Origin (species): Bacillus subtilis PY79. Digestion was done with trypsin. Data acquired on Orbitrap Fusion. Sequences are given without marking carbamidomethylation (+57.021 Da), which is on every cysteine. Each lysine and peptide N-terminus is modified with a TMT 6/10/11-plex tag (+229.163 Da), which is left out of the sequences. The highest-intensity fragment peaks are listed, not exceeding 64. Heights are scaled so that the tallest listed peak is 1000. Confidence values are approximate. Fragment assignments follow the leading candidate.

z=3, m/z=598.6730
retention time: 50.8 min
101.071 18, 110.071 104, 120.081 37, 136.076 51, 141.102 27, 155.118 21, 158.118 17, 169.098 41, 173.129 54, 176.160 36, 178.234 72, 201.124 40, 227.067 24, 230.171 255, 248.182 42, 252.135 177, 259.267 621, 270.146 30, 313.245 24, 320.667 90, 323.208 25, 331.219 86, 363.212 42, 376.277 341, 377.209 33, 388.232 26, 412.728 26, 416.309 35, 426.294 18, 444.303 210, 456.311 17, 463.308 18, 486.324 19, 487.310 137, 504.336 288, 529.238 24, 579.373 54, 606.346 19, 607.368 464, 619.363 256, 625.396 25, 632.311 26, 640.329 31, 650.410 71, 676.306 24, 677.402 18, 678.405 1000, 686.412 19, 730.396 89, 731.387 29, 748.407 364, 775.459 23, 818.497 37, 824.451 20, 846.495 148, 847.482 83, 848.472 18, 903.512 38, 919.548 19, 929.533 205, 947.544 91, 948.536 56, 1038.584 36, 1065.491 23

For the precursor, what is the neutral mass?
Using (m/z − 1.00728) × 3, the mass is 1792.997 Da.

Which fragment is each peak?
376.277 → y1 +K
504.336 → y2 +Q
619.363 → y3 +D
748.407 → y4 +E
847.482 → y5 +V
331.219 → b1 +T
444.303 → b2 +I
607.368 → b3 +Y
678.405 → b4 +A
775.459 → b5 +P
846.495 → b6 +A
947.544 → b7 +T
486.324 → y2-H2O
487.310 → y2-NH3
730.396 → y4-H2O
731.387 → y4-NH3
426.294 → b2-H2O
929.533 → b7-H2O
416.309 → a2
579.373 → a3
650.410 → a4
818.497 → a6
919.548 → a7
141.102 → int(AP-CO)
169.098 → int(AP)
173.129 → int(TV-CO)
201.124 → int(TV)
252.135 → int(PAT-H2O)
270.146 → int(PAT)
101.071 → immonium Q
136.076 → immonium Y
230.171 → whole tag

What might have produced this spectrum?
TIYAPATVEDQK [0.99]

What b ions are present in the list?
b1, b2, b3, b4, b5, b6 and b7.

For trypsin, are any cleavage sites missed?
No, none.

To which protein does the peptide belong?
Cyclic-di-AMP phosphodiesterase PgpH (pgpH, P46344), residues 60 to 71.

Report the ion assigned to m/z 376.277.
Peak m/z 376.277 -> y1: the last residue (K), charge 1+.